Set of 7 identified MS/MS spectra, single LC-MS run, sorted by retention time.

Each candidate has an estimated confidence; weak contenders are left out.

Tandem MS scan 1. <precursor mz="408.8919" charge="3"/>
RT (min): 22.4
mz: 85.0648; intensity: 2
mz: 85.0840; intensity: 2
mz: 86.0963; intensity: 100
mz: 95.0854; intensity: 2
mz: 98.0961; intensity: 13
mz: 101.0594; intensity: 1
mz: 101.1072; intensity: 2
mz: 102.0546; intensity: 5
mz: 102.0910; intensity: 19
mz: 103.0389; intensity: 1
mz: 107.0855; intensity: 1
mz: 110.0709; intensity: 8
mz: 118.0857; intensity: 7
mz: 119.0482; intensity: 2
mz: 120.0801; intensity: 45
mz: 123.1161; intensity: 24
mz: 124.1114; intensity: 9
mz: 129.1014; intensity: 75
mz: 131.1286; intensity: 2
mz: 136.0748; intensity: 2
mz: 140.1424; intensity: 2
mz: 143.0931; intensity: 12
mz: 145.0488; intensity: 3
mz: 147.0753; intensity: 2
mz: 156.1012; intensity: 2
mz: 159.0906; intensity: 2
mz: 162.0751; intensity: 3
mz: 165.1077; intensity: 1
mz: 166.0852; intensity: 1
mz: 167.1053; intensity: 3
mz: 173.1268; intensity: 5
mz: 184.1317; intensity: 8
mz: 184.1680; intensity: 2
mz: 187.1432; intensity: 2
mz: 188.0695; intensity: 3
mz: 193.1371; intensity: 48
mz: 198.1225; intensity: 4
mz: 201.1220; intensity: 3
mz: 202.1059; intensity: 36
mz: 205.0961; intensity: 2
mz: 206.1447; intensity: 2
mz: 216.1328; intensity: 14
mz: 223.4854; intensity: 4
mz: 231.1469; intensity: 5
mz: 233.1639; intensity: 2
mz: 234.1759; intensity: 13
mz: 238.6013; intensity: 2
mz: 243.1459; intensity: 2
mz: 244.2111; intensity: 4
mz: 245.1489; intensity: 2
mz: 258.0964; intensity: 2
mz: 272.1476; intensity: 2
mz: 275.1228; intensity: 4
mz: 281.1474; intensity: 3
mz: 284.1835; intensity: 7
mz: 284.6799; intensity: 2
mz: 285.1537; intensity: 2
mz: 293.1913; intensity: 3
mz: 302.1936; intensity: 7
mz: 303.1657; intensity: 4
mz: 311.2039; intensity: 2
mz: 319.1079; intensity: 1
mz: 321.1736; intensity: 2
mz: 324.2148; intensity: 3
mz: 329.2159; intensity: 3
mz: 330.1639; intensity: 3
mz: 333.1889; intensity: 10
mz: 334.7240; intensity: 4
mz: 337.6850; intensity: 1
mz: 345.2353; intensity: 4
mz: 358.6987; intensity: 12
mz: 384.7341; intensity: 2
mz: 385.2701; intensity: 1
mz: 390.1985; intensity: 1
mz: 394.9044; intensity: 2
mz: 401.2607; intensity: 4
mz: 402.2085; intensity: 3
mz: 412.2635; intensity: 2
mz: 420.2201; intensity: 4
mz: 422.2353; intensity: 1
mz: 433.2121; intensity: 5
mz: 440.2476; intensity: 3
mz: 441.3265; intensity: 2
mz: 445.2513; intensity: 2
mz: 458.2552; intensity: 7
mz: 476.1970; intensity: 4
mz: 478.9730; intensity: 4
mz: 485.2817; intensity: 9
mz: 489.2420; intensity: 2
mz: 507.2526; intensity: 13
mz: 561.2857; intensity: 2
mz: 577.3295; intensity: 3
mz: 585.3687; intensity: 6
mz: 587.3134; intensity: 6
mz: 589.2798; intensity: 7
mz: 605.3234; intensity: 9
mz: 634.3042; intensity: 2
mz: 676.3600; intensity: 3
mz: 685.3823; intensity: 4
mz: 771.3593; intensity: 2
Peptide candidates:
1) KSIEFLSSKW	99%
Assigned peaks: y1 +W at 205.0961, y2 +K at 333.1889, y3 +S at 420.2201, y4 +S at 507.2526, b2 +KS at 216.1328, b3 +I at 329.2159, b4 +E at 458.2552, b5 +F at 605.3234, b5(2+) at 303.1657, y3-18 at 402.2085, y4-18 at 489.2420, b2-18 at 198.1225, b3-18 at 311.2039, b4-18 at 440.2476, b5-18 at 587.3134, a1 at 101.1072, a5 at 577.3295, internal SIE at 330.1639, internal IEF at 390.1985, imm(L/I) at 86.0963, imm(E) at 102.0546, imm(F) at 120.0801, imm(W) at 159.0906

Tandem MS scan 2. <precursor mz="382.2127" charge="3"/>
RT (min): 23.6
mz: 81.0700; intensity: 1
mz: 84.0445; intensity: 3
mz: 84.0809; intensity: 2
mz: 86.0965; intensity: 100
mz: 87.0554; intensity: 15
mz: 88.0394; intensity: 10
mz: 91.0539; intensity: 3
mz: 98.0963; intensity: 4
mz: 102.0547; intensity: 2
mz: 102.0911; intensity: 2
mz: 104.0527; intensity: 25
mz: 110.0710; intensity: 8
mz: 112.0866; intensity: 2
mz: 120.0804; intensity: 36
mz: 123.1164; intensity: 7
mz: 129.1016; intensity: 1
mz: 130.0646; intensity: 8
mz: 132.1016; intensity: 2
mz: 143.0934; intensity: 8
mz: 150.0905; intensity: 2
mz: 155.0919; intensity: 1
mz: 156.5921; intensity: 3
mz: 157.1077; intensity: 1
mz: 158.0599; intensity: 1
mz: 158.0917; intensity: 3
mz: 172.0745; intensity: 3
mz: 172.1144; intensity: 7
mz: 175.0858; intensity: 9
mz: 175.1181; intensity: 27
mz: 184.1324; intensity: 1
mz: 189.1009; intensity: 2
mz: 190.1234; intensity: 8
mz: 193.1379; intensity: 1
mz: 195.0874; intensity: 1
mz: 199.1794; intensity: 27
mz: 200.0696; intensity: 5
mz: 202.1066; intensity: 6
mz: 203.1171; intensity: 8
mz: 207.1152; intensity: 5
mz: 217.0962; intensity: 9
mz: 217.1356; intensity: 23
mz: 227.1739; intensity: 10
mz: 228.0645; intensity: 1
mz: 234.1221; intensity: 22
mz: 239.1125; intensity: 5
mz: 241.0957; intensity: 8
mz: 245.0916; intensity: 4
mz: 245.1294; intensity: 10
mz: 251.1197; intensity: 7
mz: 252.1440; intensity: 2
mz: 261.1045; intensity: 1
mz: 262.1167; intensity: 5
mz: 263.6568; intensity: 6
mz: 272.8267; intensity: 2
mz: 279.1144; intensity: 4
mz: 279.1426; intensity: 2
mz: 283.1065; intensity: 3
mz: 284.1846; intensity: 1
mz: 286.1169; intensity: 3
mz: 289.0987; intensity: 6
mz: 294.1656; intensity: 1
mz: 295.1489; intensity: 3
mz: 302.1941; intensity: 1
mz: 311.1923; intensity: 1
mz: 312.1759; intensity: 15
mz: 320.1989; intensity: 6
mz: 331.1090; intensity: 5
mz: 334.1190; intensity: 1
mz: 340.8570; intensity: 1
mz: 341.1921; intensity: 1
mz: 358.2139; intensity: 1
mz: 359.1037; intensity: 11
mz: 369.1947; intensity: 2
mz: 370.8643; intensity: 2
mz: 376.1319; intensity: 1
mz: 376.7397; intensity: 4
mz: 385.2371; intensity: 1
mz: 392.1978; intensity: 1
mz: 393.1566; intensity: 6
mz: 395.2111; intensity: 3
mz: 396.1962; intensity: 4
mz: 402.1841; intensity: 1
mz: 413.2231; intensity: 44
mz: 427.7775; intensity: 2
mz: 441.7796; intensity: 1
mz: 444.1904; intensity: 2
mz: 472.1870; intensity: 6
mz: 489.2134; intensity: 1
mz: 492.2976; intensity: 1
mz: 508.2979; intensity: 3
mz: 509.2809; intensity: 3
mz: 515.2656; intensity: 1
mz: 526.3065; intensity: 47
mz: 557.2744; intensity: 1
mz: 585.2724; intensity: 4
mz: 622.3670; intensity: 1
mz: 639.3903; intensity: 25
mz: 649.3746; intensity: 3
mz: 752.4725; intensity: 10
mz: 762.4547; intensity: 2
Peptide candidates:
1) NFMLIITHR	90%
Assigned peaks: y1 +R at 175.1181, y2 +H at 312.1759, y2(2+) at 156.5921, y3 +T at 413.2231, y3(2+) at 207.1152, y4 +I at 526.3065, y4(2+) at 263.6568, y5 +I at 639.3903, y5(2+) at 320.1989, y6 +L at 752.4725, y6(2+) at 376.7397, b2 +NF at 262.1167, b3 +M at 393.1566, y1-18 at 157.1077, y1-17 at 158.0917, y2-18 at 294.1656, y2-17 at 295.1489, y3-18 at 395.2111, y3-17 at 396.1962, y4-18 at 508.2979, y4-17 at 509.2809, y5-17 at 622.3670, y5-18(2+) at 311.1923, b2-17 at 245.0916, b3-17 at 376.1319, b4-17 at 489.2134, a1 at 87.0554, a2 at 234.1221, internal LI-28 at 199.1794, internal ML-28 at 217.1356, internal LI at 227.1739, internal TH at 239.1125, internal ML at 245.1294, internal FM-28 at 251.1197, internal FM at 279.1144, internal MLI at 358.2139, internal FML at 392.1978, imm(L/I) at 86.0965, imm(M) at 104.0527, imm(H) at 110.0710, imm(R-17) at 112.0866, imm(F) at 120.0804

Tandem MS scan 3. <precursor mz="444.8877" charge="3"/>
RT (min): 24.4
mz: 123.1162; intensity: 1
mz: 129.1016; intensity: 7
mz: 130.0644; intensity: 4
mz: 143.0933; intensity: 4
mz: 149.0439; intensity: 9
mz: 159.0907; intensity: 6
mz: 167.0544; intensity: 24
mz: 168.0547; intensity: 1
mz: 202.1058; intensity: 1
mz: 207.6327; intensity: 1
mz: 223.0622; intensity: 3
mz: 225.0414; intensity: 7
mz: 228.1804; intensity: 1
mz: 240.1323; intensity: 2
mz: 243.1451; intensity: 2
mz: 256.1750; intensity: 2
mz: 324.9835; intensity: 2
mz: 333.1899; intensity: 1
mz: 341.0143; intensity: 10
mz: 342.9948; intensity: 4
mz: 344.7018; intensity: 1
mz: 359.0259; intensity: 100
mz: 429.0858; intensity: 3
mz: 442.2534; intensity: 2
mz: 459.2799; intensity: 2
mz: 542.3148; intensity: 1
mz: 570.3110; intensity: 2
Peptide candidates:
1) RVWQWDEKW	90%
Assigned peaks: y2 +KW at 333.1899, b2 +RV at 256.1750, b3 +W at 442.2534, b4 +Q at 570.3110, a2 at 228.1804, imm(W) at 159.0907

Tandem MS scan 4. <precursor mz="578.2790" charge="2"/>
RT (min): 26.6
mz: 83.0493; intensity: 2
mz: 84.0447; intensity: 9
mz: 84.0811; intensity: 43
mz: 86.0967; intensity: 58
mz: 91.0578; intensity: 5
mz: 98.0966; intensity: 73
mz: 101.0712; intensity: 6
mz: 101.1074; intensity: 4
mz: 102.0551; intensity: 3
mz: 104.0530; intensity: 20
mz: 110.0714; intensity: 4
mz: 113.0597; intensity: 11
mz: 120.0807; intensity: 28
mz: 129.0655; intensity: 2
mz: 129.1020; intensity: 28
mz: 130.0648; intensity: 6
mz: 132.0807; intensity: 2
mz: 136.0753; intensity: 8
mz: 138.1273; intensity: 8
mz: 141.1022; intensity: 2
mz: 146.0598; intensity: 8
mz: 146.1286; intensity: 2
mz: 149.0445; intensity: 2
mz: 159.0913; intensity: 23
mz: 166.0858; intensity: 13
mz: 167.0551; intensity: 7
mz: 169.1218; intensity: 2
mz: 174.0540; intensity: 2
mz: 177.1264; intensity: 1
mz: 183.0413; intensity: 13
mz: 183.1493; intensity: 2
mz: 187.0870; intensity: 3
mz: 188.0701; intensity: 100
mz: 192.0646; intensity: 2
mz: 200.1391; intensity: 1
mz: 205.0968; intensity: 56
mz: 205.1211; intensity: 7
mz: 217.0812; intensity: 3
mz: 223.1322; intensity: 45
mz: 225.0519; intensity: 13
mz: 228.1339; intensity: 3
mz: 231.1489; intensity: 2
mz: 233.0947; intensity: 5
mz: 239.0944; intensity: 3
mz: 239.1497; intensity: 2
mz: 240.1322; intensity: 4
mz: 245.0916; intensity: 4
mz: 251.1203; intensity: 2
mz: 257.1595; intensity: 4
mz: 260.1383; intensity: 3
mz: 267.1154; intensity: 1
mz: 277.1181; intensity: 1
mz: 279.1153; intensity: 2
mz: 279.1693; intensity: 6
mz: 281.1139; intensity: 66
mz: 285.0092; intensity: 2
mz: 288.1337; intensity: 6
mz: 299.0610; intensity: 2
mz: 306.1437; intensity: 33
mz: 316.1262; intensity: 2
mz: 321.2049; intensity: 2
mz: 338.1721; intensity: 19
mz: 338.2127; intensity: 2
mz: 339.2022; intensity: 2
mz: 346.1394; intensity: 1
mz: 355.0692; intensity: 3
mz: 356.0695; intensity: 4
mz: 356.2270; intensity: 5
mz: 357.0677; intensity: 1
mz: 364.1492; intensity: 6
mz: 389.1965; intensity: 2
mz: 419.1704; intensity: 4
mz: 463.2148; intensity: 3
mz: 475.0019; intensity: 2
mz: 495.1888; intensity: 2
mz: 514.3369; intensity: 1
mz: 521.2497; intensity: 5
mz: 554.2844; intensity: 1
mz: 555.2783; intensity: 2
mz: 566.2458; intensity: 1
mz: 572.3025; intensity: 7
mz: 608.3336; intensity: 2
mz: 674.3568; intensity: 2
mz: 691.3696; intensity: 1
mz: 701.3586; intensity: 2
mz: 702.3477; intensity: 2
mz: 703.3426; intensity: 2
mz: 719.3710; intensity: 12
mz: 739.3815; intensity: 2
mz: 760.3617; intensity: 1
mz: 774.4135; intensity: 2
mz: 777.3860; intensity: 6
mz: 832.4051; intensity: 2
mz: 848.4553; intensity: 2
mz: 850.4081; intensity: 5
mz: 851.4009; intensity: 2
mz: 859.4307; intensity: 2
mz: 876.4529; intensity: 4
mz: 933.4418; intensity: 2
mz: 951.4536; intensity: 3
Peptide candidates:
1) KQVSEFMTW	99%
Assigned peaks: y1 +W at 205.0968, y2 +T at 306.1437, b2 +KQ at 257.1595, b3 +V at 356.2270, b5 +SE at 572.3025, b6 +F at 719.3710, b7 +M at 850.4081, b8 +T at 951.4536, y1-18 at 187.0870, y2-18 at 288.1337, y3-18 at 419.1704, y4-18 at 566.2458, b2-18 at 239.1497, b2-17 at 240.1322, b3-18 at 338.2127, b3-17 at 339.2022, b5-18 at 554.2844, b5-17 at 555.2783, b6-18 at 701.3586, b6-17 at 702.3477, b7-18 at 832.4051, b8-18 at 933.4418, a1 at 101.1074, a6 at 691.3696, internal SEF-18 at 346.1394, internal SEF at 364.1492, internal VSEF at 463.2148, internal SEFM at 495.1888, imm(E-18) at 84.0447, imm(K-17) at 84.0811, imm(Q) at 101.0712, imm(E) at 102.0551, imm(M) at 104.0530, imm(F) at 120.0807, imm(W) at 159.0913

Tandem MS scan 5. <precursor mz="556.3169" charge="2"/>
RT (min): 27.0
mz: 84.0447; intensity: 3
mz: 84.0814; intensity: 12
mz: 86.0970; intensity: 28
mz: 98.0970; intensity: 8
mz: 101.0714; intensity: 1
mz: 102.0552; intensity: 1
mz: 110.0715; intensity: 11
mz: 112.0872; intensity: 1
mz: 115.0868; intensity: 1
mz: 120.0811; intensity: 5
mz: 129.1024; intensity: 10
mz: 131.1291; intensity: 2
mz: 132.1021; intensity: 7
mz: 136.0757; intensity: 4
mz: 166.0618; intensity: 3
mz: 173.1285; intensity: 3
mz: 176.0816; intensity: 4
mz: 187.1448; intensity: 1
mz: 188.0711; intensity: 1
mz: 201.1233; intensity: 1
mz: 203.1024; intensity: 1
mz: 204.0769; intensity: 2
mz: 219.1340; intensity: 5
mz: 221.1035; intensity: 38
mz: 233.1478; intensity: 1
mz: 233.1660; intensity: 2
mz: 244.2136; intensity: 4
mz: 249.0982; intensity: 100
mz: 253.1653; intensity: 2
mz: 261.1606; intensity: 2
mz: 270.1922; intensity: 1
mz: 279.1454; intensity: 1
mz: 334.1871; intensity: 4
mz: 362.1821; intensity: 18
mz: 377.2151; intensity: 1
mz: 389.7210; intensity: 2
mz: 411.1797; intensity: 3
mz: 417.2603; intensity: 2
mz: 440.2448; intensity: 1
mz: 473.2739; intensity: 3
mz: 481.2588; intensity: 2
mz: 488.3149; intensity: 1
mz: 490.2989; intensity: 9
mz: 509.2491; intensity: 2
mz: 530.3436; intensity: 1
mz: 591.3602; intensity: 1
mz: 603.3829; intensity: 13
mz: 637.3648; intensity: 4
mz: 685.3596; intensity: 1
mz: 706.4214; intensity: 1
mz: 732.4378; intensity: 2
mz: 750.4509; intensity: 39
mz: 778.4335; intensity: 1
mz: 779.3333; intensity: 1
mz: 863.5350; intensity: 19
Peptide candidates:
1) [Gln->pyro-Glu]-QHIFLRTTL	99%
Assigned peaks: y1 +L at 132.1021, y2 +T at 233.1478, y4 +RT at 490.2989, y5 +L at 603.3829, y6 +F at 750.4509, y7 +I at 863.5350, b2 +[Gln->pyro-Glu]-QH at 249.0982, b3 +I at 362.1821, b4 +F at 509.2491, b6 +LR at 778.4335, b6(2+) at 389.7210, b7(2+) +T at 440.2448, y4-17 at 473.2739, y6-18 at 732.4378, a1 at 84.0447, a2 at 221.1035, a3 at 334.1871, a4 at 481.2588, internal TT at 203.1024, internal IF-28 at 233.1660, internal IF at 261.1606, internal LR at 270.1922, internal FLR at 417.2603, internal IFLR at 530.3436, imm(L/I) at 86.0970, imm(Q) at 101.0714, imm(H) at 110.0715, imm(R-17) at 112.0872, imm(F) at 120.0811

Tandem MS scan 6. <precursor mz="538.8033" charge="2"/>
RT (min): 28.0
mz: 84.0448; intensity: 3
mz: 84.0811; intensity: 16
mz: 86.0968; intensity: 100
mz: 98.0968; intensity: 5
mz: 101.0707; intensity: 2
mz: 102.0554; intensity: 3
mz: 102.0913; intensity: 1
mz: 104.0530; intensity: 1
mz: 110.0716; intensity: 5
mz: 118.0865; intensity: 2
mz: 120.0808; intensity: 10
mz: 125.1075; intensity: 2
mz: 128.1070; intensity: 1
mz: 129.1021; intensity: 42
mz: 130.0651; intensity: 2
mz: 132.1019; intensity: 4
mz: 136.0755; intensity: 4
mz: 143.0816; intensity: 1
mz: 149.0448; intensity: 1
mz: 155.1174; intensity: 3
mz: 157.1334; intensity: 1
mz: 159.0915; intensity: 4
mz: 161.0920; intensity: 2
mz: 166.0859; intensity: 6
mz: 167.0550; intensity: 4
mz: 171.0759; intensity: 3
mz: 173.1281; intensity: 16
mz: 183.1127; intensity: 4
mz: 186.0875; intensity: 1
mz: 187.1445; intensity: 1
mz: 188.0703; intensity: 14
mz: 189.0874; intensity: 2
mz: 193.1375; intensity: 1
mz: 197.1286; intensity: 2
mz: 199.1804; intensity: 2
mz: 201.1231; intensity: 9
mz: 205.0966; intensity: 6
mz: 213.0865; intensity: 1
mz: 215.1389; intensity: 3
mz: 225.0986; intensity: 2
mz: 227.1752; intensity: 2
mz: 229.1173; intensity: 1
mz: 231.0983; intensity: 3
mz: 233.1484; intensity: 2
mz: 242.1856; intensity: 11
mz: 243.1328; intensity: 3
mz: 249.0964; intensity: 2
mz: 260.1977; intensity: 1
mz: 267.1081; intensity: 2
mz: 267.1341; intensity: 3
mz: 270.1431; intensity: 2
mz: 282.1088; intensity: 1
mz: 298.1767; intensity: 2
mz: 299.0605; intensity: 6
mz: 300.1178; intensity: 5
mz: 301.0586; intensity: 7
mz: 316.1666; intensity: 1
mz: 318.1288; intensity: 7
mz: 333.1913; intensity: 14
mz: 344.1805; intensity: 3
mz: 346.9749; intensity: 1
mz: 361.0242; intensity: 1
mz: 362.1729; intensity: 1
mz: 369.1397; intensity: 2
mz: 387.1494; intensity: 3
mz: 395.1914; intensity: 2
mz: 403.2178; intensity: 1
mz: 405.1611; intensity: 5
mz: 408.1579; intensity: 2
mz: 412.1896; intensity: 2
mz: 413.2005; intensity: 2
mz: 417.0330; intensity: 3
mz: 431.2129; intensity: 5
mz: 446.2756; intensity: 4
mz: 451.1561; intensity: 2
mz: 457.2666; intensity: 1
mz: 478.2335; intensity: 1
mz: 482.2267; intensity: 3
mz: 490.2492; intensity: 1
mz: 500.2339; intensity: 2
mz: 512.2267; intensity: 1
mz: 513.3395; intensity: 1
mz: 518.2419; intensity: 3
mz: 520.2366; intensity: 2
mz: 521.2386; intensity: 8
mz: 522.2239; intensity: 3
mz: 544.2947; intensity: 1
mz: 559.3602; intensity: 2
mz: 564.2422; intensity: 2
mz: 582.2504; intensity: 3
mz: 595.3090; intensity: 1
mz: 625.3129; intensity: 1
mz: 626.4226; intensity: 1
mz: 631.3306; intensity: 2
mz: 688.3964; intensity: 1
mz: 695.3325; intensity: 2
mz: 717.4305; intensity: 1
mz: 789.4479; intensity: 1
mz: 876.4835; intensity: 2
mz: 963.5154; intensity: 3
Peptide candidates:
1) LSSTEILKW	99%
Assigned peaks: y1 +W at 205.0966, y2 +K at 333.1913, y3 +L at 446.2756, y4 +I at 559.3602, y5 +E at 688.3964, y6 +T at 789.4479, y7 +S at 876.4835, y8 +S at 963.5154, b2 +LS at 201.1231, b5 +STE at 518.2419, b6 +I at 631.3306, y2-17 at 316.1666, b2-18 at 183.1127, b3-18 at 270.1431, b5-18 at 500.2339, a2 at 173.1281, a5 at 490.2492, internal STE-18 at 300.1178, internal STE at 318.1288, internal TEI at 344.1805, internal SSTE at 405.1611, internal STEI at 431.2129, internal TEIL at 457.2666, imm(E-18) at 84.0448, imm(K-17) at 84.0811, imm(L/I) at 86.0968, imm(E) at 102.0554, imm(W) at 159.0915

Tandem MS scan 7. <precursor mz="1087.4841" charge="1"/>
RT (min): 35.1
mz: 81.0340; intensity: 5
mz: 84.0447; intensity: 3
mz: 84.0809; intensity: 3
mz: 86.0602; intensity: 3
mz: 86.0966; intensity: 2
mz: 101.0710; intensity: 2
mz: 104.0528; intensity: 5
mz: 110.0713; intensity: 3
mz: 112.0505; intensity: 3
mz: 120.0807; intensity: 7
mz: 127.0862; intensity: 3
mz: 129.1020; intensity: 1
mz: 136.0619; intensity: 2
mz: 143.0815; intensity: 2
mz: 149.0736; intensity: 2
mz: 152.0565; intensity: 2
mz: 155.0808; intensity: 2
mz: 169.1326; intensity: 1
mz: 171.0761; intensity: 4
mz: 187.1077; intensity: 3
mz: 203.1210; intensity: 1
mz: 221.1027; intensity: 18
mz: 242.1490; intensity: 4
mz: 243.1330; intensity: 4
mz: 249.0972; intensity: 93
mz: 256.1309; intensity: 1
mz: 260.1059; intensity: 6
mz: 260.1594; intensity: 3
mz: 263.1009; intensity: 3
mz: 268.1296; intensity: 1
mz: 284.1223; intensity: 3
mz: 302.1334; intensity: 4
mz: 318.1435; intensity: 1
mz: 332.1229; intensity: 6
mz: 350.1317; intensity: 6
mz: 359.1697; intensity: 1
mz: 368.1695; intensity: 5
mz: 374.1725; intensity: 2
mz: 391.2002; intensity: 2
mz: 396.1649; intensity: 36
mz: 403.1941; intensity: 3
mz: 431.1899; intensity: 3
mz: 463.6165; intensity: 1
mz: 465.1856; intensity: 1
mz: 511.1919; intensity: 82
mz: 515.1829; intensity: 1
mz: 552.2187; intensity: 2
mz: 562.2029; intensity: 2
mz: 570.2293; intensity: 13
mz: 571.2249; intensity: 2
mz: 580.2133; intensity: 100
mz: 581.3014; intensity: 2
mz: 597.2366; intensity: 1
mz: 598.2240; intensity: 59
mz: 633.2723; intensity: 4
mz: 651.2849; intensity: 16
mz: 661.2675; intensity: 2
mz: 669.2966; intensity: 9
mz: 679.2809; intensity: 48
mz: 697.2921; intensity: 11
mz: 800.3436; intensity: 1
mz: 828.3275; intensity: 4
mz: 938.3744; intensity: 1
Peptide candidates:
1) [Gln->pyro-Glu]-QHFDSVMQL	98%
Assigned peaks: y2 +QL at 260.1594, y3 +M at 391.2002, b2 +[Gln->pyro-Glu]-QH at 249.0972, b3 +F at 396.1649, b4 +D at 511.1919, b5 +S at 598.2240, b6 +V at 697.2921, b7 +M at 828.3275, y2-18 at 242.1490, b5-18 at 580.2133, b6-18 at 679.2809, b8-18 at 938.3744, a1 at 84.0447, a2 at 221.1027, a3 at 368.1695, a5 at 570.2293, a6 at 669.2966, internal SV at 187.1077, internal MQ at 260.1059, internal FD at 263.1009, internal DSV-18 at 284.1223, internal DSV at 302.1334, internal FDS-18 at 332.1229, internal FDS at 350.1317, imm(L/I) at 86.0966, imm(Q) at 101.0710, imm(M) at 104.0528, imm(H) at 110.0713, imm(F) at 120.0807

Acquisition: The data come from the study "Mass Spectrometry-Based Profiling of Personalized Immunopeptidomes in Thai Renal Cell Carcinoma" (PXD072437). The biological material was derived from Homo sapiens. Immunopeptidomes of renal cell carcinoma tumours from 13 patients were profiled to find tumour-specific HLA class I ligands and neoantigens. Patient exome sequencing gave personalised protein databases. Peptides were identified by database search and de novo sequencing, and each tumour's peptides were fractionated and run as a fraction series. The sample: material: kidney tumour tissue; clinical group: renal cell carcinoma; extract: HLA class I immunopeptides (W6/32 immunoprecipitation); fraction: 6. Protease: none. The mass spectrometer used for acquisition was Q Exactive HF.